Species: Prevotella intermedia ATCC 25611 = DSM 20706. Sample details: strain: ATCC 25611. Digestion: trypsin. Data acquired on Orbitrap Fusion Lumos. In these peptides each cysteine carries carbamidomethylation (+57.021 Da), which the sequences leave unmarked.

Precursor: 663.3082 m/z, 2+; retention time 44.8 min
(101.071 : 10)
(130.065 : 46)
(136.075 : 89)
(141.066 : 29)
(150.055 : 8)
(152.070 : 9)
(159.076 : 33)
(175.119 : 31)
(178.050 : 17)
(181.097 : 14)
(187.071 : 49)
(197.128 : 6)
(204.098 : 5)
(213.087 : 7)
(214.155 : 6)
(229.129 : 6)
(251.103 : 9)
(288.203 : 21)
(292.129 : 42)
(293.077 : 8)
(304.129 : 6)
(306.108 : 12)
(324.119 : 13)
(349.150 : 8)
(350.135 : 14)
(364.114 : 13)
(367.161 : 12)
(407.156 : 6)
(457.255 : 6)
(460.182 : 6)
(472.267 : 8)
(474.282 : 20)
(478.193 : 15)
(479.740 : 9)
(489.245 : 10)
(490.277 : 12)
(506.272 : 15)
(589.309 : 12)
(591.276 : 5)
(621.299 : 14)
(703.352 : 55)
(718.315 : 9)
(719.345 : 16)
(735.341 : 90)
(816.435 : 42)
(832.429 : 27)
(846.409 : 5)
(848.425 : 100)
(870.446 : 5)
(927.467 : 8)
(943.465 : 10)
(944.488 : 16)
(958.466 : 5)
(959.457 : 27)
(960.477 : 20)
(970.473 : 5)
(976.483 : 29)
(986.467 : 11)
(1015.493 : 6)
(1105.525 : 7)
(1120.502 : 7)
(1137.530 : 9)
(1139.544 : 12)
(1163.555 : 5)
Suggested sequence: ADYQINDW(diox)LR 85%
Modified residues: dioxidation on W8; Chemical formula: C58H84N16O20; Mass error: -2.2 ppm; Share of listed intensity explained: 54%; Measured neutral mass: 1324.602 Da
Peak labels:
848.425,y6
735.341,y5
136.075,imm. Y
187.071,b2
292.129,int(YQ)
159.076,a2
175.119,y1
976.483,y7
959.457,y7-NH3
288.203,y2
478.193,b4
506.272,y3
350.135,b3
621.299,y4
1139.544,y8
489.245,y3-NH3
101.071,imm. Q
479.740,y7-H2O^2+
718.315,y5-NH3
460.182,b4-H2O
407.156,int(DYQ)
591.276,b5
958.466,y7-H2O